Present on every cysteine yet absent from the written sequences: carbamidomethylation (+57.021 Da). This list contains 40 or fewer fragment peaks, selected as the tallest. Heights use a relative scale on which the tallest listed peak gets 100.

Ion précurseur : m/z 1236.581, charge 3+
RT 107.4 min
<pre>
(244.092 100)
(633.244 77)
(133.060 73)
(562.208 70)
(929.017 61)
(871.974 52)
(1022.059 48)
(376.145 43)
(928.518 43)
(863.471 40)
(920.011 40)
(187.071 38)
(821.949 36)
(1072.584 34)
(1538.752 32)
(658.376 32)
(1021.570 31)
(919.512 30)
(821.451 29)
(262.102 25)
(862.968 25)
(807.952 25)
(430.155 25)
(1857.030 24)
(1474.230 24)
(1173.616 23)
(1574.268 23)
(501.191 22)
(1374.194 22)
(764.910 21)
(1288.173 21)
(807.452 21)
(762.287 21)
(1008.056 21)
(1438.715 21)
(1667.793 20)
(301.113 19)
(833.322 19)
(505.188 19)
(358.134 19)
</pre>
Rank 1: KDSTLIMQLLRDNLTLWTSDTQGDEAEAGEGGEN
P(correct): 90%
Formula: C154H247N43O61S
Monoisotopic mass: 3706.7268 Da
Source protein: 14-3-3 protein zeta/delta (YWHAZ, P63104)
Protein positions: 212-245
Measured neutral mass: 3706.721 Da
Labelled peaks:
133.060 y1+
187.071 int(GE)
244.092 y2-H2O+
262.102 y2+
301.113 y3-H2O+
358.134 y4-H2O+
376.145 y4+
430.155 int(QGDE)
505.188 y5+
562.208 y6+
633.244 y7+
658.376 b6+
762.287 y8+
764.910 b13++
821.451 b14++
821.949 b14++ M+1
833.322 y9+
862.968 b15-H2O++
863.471 b15-H2O++ M+1
871.974 b15++
919.512 b16-H2O++
920.011 b16-NH3++
928.518 b16++
929.017 b16++ M+1

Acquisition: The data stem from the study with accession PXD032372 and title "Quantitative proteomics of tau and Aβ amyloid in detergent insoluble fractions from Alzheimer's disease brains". Taxon: Homo sapiens. Sample conditions: material: frontal cortex; clinical group: Alzheimer's disease. Digestion enzyme: Lys-N. Data were collected with HCD fragmentation on Orbitrap Eclipse.